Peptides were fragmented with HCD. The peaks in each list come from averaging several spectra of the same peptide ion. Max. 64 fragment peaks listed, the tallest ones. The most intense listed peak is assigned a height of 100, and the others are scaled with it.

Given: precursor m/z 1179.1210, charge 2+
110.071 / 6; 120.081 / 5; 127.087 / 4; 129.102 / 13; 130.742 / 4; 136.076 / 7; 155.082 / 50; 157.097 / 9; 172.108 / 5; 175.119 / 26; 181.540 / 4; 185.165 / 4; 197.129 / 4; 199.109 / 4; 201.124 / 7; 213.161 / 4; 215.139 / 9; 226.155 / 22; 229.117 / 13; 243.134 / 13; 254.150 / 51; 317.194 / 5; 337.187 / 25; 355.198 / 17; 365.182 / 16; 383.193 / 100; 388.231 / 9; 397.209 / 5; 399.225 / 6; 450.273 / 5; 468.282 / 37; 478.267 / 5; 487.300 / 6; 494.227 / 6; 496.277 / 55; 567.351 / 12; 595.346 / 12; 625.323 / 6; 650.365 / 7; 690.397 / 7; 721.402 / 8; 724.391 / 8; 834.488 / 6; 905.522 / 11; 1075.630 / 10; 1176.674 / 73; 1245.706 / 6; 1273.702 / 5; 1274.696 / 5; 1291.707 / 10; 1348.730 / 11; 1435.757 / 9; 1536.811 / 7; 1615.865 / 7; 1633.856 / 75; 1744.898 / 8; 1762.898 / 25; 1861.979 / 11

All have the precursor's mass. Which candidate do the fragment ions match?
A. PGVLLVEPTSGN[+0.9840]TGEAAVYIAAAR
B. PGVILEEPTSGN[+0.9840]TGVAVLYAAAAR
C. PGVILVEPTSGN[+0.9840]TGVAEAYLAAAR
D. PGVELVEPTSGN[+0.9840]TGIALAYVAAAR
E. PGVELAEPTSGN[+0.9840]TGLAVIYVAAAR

Answer: D (PGVELVEPTSGN[+0.9840]TGIALAYVAAAR).

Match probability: 0.99
Assigned peaks: 383.193 b(4), 1633.856 y(17), 1176.674 y(12), 496.277 b(5), 254.150 b(3), 155.082 b(2), 468.282 a(5), 175.119 y(1), 1762.898 y(18), 226.155 a(3), 355.198 a(4), 365.182 b(4)-H2O, 229.117 internal VE, 129.102 internal GV-CO, 243.134 internal EL, 595.346 b(6), 567.351 a(6), 1348.730 y(14), 905.522 y(9), 1861.979 y(19), 1291.707 y(13), 1075.630 y(11), 1435.757 y(15), 388.231 y(4), 215.139 internal EL-CO, 157.097 internal GV, 721.402 y(7), 1744.898 y(18)-H2O, 724.391 b(7), 650.365 y(6), 201.124 internal VE-CO, 1536.811 y(16), 136.076 imm. Y, 399.225 internal GVEL, 487.300 y(5), 834.488 y(8), 478.267 b(5)-H2O, 317.194 y(3), 1274.696 y(13)-H2O 13C, 1273.702 y(13)-H2O, 127.087 a(2), 185.165 internal LV-CO, 199.109 internal PT, 213.161 internal LV